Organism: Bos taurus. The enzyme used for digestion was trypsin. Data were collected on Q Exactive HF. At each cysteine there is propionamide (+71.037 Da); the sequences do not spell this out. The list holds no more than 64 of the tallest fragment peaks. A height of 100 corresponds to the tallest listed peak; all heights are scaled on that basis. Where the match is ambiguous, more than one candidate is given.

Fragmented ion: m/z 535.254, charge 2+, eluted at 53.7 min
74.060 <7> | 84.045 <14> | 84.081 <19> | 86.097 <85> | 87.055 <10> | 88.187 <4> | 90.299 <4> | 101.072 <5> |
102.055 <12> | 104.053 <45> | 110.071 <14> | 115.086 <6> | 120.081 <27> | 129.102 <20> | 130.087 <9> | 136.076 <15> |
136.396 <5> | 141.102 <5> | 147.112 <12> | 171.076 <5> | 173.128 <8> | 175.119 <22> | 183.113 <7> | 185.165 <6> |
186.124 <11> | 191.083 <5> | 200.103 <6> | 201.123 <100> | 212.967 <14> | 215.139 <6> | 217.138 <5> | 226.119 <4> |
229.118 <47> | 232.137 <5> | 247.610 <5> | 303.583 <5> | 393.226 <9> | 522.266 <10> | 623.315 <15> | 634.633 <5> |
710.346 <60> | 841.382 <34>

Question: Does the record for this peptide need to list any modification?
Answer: None.

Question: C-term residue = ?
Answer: Arginine (R).

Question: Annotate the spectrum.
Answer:
175.119	y1 +R
393.226	y3 +AF
522.266	y4 +E
623.315	y5 +T
710.346	y6 +S
841.382	y7 +M
229.118	b2 +DL
201.123	a2
74.060	imm. T
84.045	imm. E-H2O
86.097	imm. L/I
102.055	imm. E
104.053	imm. M
120.081	imm. F

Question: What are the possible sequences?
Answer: DLMSTEAFR (99%)